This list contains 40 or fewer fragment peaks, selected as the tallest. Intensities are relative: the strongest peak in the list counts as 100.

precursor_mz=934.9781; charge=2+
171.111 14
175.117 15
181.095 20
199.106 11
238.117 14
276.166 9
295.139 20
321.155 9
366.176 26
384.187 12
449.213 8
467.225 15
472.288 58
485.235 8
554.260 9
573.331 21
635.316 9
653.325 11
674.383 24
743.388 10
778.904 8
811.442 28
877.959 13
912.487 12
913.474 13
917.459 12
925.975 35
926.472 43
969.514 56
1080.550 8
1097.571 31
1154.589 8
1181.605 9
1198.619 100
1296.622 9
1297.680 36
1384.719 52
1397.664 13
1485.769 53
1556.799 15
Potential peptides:
1. GGPTATSVTQGTHTTPVTR | confident
Modifications: none | Theoretical neutral mass: 1867.9388 Da | Backbone bonds with an ion: 15 of 18 | Protein's organism: Homo sapiens | Observed mass: 1867.942 Da | Stretches of unproven order: P3-T4, P16-V17
Marked peaks:
  175.117 y1
  276.166 y2
  472.288 y4
  573.331 y5
  674.383 y6
  811.442 y7
  912.487 y8
  969.514 y9
  1097.571 y10
  1198.619 y11
  1297.680 y12
  1384.719 y13
  1485.769 y14
  743.388 y14^2
  1556.799 y15
  778.904 y15^2
  877.959 y17^2
  384.187 b5
  485.235 b6
  1296.622 b14
  1397.664 b15
  1080.550 y10-17
  1181.605 y11-17
  295.139 b4-18
  366.176 b5-18
  467.225 b6-18
  554.260 b7-18
  653.325 b8-18
  925.975 precursor-18^2
  926.472 precursor-17^2
  171.111 int PT-28
  181.095 int PT-18
  199.106 int PT

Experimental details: Sample: Homo sapiens. The protein sample was treated with trypsin for digestion. Instrument: Orbitrap Eclipse; fragmentation: HCD.